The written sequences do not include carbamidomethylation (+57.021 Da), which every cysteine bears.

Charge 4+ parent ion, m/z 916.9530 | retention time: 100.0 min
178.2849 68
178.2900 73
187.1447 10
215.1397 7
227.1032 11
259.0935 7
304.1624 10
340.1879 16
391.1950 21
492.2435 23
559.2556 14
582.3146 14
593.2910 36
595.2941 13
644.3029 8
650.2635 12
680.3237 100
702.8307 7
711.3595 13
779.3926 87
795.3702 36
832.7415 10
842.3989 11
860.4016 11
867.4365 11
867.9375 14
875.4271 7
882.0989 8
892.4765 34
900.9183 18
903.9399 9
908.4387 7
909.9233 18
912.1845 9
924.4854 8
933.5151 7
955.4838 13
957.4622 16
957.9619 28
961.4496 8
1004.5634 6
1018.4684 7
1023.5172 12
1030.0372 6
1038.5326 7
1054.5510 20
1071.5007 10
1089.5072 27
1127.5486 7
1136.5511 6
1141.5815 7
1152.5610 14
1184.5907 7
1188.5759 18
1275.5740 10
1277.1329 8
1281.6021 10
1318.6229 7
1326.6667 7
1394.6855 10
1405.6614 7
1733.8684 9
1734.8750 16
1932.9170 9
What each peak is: a2 (187.1447), b2 (215.1397), int PE (227.1032), int EE (259.0935), y2 (304.1624), int LPE (340.1879), y3 (391.1950), y4 (492.2435), int PEIIE (582.3146), y5 (593.2910), b5 (650.2635), y6 (680.3237), int PEIIEE (711.3595), y7 (779.3926), b7 (860.4016), y15 2+ (867.4365), y15 2+ iso1 (867.9375), y8 (892.4765), b8 (961.4496), b9 (1018.4684), y9 (1023.5172), y18 2+ (1038.5326), b10-H2O (1071.5007), b10 (1089.5072), y10 (1152.5610), b11 (1188.5759), y11 (1281.6021), y12 (1394.6855), y15 (1733.8684), y15 iso1 (1734.8750)
Interpretation: TLGCW[Dioxidation]PLTGAVESNAQTLPEIIEEMLVSTTSER (prob. 0.85); or something else (prob. 0.15)
Mods: dioxidation on W5; Formula: C156H254N40O57S2; Share of listed intensity explained: 54%; Backbone bonds with an ion: 20 of 32; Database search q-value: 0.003; Protein: Sulfate adenylyltransferase subunit 2 (cysD, Q8X7X4); Location: 248-280; Species: Escherichia coli; Residues whose order the peaks leave open: T1-L2, G3-W5, P6-L7, E12-A15, Q16-L18, P19-I21, E32-R33

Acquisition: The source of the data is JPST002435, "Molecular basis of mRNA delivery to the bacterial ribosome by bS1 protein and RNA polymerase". Sample organism: Escherichia coli. Sample conditions: fraction: peptide SEC fraction 5. The protease here was trypsin. Data were collected with HCD fragmentation on Orbitrap Fusion Lumos.